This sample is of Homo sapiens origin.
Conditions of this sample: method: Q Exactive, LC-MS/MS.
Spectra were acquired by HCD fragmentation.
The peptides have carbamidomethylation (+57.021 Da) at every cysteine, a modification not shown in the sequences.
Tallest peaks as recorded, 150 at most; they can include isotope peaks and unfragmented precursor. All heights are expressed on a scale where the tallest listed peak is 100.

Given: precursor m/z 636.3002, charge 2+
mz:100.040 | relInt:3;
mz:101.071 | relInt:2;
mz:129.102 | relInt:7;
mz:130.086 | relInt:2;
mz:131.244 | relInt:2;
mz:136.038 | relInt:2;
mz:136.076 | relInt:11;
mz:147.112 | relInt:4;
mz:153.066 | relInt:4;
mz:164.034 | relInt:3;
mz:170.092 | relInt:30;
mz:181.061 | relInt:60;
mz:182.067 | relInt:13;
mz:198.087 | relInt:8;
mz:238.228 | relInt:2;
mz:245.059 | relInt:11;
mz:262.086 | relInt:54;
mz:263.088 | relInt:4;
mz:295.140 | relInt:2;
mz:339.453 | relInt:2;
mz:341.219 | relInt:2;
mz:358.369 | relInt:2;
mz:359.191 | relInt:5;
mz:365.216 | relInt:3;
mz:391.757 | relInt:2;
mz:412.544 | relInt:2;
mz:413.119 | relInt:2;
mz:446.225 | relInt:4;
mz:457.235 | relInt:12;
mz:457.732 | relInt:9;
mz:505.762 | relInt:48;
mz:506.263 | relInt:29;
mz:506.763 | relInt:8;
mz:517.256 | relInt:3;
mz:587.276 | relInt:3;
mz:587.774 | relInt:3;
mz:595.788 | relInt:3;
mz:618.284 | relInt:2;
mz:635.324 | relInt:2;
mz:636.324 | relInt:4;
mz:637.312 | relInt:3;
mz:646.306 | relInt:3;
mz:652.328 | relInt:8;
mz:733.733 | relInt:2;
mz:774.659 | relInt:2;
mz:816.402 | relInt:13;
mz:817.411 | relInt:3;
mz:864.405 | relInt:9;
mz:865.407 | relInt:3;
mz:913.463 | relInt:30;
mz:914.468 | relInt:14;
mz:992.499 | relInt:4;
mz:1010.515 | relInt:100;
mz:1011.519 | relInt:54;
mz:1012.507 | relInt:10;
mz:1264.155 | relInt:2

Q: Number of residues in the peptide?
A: The peptide is 12 residues long.

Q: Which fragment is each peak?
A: 147.112 -> y1 | 359.191 -> y3 | 446.225 -> y4 | 517.256 -> y5 | 646.306 -> y6 | 816.402 -> y8 | 913.463 -> y9 | 457.235 -> y9(2+) | 1010.515 -> y10 | 505.762 -> y10(2+) | 262.086 -> b2 | 129.102 -> y1-H2O | 130.086 -> y1-NH3 | 992.499 -> y10-H2O | 198.087 -> b2-CH4SO | 245.059 -> b2-NH3 | 295.140 -> b3-CH4SO | 365.216 -> int(PPGI) | 263.088 -> b2 13C | 457.732 -> y9(2+) 13C | 506.263 -> y10(2+) 13C | 506.763 -> y10(2+) 13C2 | 817.411 -> y8 13C | 914.468 -> y9 13C | 1011.519 -> y10 13C

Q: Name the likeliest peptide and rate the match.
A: {"NM[+15.9949]PPGIEASPDK": "confident, 99%"}

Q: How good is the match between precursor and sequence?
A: The calculated m/z is 636.3005, so the error is -0.4 ppm.

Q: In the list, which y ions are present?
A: y1, y3, y4, y5, y6, y8, y9 and y10.

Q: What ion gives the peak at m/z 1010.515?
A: The ion at m/z 1010.515 is y10, corresponding to the last 10 residues (PPGIEASPDK), charge 1+.